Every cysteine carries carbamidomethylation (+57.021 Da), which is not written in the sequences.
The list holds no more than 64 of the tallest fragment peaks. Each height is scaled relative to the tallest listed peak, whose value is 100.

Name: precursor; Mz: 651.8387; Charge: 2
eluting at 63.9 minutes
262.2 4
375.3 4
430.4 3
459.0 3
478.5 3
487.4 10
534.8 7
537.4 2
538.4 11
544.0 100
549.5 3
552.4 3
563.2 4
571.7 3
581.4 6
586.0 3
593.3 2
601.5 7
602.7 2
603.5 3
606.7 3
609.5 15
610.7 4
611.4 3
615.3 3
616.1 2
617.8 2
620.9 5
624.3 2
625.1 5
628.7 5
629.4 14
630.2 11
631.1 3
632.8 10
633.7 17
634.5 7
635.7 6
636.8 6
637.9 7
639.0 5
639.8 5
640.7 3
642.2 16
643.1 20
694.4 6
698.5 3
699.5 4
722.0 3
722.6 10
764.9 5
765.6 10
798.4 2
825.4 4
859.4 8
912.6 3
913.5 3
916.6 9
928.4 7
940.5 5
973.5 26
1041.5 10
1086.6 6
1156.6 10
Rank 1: TDLGGHLAYLDK (confidence 0.99)
Elemental formula: C58H91N15O19
Theoretical neutral mass: 1301.6616 Da
Precursor error: +1.0 ppm
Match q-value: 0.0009
Precursor neutral mass: 1301.663 Da
Order not fixed by the main ion series: T1-D2
Explained peaks: y2 = 262.2; y3 = 375.3; y9^2+ = 487.4; y4 = 538.4; y10^2+ = 544.0; b6 = 581.4; y5 = 609.5; precursor-H2O^2+ = 643.1; b7 = 694.4; y6 = 722.6; b8 = 765.6; y7 = 859.4; y8 = 916.6; b9 = 928.4; y9 = 973.5; b10 = 1041.5; y10 = 1086.6; b11 = 1156.6

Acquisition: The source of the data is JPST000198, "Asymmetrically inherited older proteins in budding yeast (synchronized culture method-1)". Derived from Saccharomyces cerevisiae. Recorded for this sample: material: mother cells; treatment: alpha-factor synchronization; time: one cell cycle after G1 release; fraction: fraction 8. Proteins were cut into peptides with trypsin. Data acquired on LTQ Orbitrap. Fragments were measured at unit resolution, so match them within 0.5 m/z.